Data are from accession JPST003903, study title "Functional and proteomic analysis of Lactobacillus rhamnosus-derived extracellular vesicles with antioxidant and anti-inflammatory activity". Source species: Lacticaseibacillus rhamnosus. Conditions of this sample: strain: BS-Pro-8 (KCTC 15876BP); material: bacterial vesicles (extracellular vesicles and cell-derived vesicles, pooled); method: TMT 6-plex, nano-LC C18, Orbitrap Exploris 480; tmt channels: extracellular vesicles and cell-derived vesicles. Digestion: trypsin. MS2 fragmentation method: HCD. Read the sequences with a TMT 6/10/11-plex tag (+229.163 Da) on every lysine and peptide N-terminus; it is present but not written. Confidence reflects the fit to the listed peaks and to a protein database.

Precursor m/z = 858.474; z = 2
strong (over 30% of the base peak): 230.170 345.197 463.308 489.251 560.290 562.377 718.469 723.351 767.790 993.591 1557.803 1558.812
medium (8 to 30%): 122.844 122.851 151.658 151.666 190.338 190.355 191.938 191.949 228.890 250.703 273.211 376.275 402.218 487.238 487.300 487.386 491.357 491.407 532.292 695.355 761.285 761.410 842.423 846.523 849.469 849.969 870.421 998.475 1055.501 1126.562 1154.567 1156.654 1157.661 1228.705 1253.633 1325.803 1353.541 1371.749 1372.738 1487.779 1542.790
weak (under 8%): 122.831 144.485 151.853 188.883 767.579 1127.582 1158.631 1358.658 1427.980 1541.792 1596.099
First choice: DGSAYFQGVVSK (99%)
PTMs: only the fixed ones
Elemental formula: C72[13C]8H124N16[15N]2O23
Matched intensity: 55%
Bonds covered: 11 of 11
Protein: Asparagine--tRNA ligase (asnS, A0AAP8J2M5)
Order not shown by the fragments: none
Annotated peaks:
intact tag 230.170
b1 345.197
y1 376.275
b2 402.218
y2 463.308
b3 489.251
a4 532.292
b4 560.290
y3 562.377
a5 695.355
y5 718.469
b5 723.351
a6 842.423
y6 846.523
parent-H2O++ 849.469
parent-H2O++ M+1 849.969
b6 870.421
y7 993.591
b7 998.475
b8 1055.501
b9 1154.567
y8 1156.654
y8 M+1 1157.661
b10 1253.633
y11 1371.749